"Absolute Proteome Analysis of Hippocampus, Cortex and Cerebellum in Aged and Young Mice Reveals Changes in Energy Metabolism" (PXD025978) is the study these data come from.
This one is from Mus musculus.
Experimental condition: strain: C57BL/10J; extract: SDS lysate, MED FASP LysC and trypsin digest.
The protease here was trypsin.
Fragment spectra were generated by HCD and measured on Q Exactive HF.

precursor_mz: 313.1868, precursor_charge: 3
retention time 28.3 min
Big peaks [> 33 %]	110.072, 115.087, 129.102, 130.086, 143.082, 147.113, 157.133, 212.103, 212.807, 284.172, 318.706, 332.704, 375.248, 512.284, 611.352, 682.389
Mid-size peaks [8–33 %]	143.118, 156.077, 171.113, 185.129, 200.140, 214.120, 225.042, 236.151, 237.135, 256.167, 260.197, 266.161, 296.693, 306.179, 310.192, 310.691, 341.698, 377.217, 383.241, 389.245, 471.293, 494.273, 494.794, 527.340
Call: IAAAVEVHK, probability 99%
Formula: C42H72N12O12
Theoretical neutral mass: 936.5393 Da
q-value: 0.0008
Protein: Fumarate hydratase, mitochondrial (Fh, P97807)
Residues: 194-202
Taxon: Mus musculus
Cleavage: one end was not made by the enzyme
Order not fixed by the main ion series: I1-A2
Fragment matches:
* 147.11 = y1+
* 284.17 = y2+
* 383.24 = y3+
* 512.28 = y4+
* 611.35 = y5+
* 306.18 = y5++
* 682.39 = y6+
* 341.70 = y6++
* 377.22 = y7++
* 185.13 = b2+
* 256.17 = b3+
* 129.10 = y1-H2O+
* 130.09 = y1-NH3+
* 266.16 = y2-H2O+
* 494.27 = y4-H2O+
* 157.13 = a2+
* 214.12 = internal AAA
* 110.07 = imm. H